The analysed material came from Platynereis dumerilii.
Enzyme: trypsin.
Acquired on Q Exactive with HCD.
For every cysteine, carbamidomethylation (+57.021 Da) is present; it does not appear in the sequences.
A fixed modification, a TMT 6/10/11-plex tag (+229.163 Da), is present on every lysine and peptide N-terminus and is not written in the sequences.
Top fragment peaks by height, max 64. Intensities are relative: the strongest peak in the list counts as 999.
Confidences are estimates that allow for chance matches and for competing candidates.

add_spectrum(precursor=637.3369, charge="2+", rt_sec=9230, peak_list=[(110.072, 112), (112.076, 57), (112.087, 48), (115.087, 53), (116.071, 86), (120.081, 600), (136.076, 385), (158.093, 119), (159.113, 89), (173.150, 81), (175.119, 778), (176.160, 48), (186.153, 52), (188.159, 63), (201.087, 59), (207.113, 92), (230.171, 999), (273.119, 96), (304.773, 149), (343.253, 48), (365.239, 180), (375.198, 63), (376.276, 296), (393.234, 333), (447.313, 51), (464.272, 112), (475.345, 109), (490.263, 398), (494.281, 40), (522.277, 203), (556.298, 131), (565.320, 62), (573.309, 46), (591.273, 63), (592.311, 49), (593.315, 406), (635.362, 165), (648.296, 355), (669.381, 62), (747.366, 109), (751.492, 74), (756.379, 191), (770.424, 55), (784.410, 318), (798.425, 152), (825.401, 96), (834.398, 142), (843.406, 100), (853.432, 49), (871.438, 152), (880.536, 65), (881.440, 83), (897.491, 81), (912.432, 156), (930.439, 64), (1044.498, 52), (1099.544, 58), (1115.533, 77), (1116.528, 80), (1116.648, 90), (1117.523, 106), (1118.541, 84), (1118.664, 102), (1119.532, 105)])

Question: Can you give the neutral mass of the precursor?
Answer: The calculation (m/z − 1.00728) × 2 returns 1272.659 Da.

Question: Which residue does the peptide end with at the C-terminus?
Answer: That is arginine (R).

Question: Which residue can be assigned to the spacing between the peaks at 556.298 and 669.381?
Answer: The peaks are 113.083 apart, matching leucine or isoleucine (L/I) with residue mass 113.084.

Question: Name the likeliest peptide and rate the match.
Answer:
#1 YYLDSIDR (firm)

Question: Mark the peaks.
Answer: imm. R-NH3 112.087, imm. Y 136.076, y1-NH3+ 158.093, y1+ 175.119, tag ion 230.171, y2-NH3+ 273.119, a1+ 365.239, b1+ 393.234, y4+ 490.263, b2+ 556.298, b3+ 669.381, b4+ 784.410, b5-H2O+ 853.432, b5+ 871.438, y7+ 881.440, b7+ 1099.544

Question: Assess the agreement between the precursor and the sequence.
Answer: m/z calculated: 637.3349. Resulting error: +3.1 ppm.

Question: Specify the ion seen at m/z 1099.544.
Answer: Identity of m/z 1099.544: b7+ - the first 7 residues (YYLDSID), charge 1+.

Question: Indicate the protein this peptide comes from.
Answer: Guanine nucleotide-binding protein subunit alpha (gq, L7S051), residues 153 to 160.

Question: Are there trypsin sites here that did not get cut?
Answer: No.